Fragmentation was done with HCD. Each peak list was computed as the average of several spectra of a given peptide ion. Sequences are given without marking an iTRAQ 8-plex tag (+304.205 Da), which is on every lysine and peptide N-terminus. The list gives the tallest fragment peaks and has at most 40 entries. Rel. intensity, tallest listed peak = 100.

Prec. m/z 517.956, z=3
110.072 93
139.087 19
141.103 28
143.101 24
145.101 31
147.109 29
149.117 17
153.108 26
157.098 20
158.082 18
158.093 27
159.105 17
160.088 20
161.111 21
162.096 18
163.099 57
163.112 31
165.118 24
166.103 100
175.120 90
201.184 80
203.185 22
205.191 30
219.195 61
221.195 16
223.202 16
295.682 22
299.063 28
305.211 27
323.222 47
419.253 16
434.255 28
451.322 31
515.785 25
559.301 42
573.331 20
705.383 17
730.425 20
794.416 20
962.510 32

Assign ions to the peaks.
175.120 [y1 +R]; 794.416 [y7]; 962.510 [y9 +PA]; 434.255 [b1 +E]; 295.682 [b2^2 +R]; 515.785 [b7^2]; 559.301 [b8^2 +S]; 158.093 [y1-17]; 573.331 [b2-17]; 305.211 [cleaved tag]

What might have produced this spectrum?
ERPAGSQSLFR
Confidence: 0.99
Alternative assignments: nothing close

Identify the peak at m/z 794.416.
It is y7 at m/z 794.416: the last 7 residues (GSQSLFR), charge 1+.

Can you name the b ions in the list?
b1, b2, b7 and b8.